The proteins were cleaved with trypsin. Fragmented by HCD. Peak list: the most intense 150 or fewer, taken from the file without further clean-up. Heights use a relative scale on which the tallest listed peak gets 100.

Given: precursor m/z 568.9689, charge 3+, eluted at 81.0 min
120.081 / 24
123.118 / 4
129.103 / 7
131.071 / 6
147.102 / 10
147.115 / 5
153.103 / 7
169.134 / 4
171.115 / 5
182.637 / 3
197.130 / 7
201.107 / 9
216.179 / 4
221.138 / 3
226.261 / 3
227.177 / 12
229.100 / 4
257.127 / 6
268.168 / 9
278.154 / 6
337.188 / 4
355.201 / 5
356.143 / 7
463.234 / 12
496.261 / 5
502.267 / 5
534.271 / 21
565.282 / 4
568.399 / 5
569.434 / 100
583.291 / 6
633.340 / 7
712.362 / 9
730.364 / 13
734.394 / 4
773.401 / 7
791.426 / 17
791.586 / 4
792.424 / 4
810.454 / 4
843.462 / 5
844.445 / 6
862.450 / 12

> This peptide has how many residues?
17 amino acid residues.

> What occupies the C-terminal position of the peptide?
It is lysine (K).

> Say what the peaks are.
{"147.115": "y1 +K", "278.154": "y2 +M", "463.234": "y4 +GQ", "534.271": "y5 +A", "633.340": "y6 +V", "734.394": "y7 +T", "862.450": "y9 +AG", "229.100": "b2 +PM", "496.261": "b5 +PVA", "583.291": "b6 +S", "730.364": "b7 +F", "129.103": "y1-H2O", "773.401": "y8-H2O", "844.445": "y9-H2O", "565.282": "b6-H2O", "712.362": "b7-H2O", "201.107": "a2", "169.134": "internal-PV-CO", "171.115": "internal-VA", "197.130": "internal-PV", "257.127": "internal-AGQ", "268.168": "internal-PVA", "355.201": "internal-PVAS", "502.267": "internal-PVASF", "120.081": "imm F"}

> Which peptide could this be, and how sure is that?
PMPVASFIAGTVAGQMK
Estimated confidence: 0.99

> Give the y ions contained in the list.
y1, y2, y4, y5, y6, y7 and y9.